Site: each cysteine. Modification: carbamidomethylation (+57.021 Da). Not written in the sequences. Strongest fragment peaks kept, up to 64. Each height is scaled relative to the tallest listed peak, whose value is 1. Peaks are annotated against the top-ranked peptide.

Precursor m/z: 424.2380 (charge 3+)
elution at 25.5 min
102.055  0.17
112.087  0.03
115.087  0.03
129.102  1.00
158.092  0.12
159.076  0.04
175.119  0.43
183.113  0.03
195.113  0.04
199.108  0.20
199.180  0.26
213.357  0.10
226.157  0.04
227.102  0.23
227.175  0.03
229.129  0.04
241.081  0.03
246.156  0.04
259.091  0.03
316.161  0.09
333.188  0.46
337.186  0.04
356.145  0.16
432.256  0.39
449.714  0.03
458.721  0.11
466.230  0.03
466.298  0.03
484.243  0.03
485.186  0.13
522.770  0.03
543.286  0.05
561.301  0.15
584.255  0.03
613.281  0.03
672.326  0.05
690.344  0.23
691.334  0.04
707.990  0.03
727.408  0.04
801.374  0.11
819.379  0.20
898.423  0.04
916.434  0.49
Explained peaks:
102.055 → E immonium
112.087 → R-NH3 immonium
158.092 → y_1-NH3
159.076 → int(SA)
175.119 → y_1
199.108 → int(PE-CO)
199.180 → a_2
227.102 → int(PE)
227.175 → b_2
229.129 → y_2-NH3
241.081 → int(EE-H2O)
246.156 → y_2
259.091 → int(EE)
316.161 → y_3-NH3
333.188 → y_3
356.145 → int(PEE)
432.256 → y_4
449.714 → y_8-H2O(2+)
458.721 → y_8(2+)
484.243 → int(KPEE)
485.186 → int(PEEE)
522.770 → y_9(2+)
543.286 → y_5-H2O
561.301 → y_5
584.255 → int(PEEEV)
672.326 → y_6-H2O
690.344 → y_6
801.374 → y_7-H2O
819.379 → y_7
898.423 → y_8-H2O
916.434 → y_8
Rank 1: LLKPEEEVSAR (prob. 0.99)
Mods: none
Chemical formula: C55H95N15O19
Monoisotopic mass: 1269.6929 Da
Precursor error: -0.5 ppm
Bond coverage: 9 of 10
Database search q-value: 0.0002
Residues whose order the peaks leave open: none

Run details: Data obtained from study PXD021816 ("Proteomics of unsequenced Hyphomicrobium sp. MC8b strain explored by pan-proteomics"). Origin (species): Hyphomicrobium sp. MC8b. Conditions of this sample: strain: MC8b; material: cells; medium: mineral minimal medium; time: exponential phase; genome: PRJEB40967. Enzyme: trypsin. MS/MS acquired on Q Exactive HF.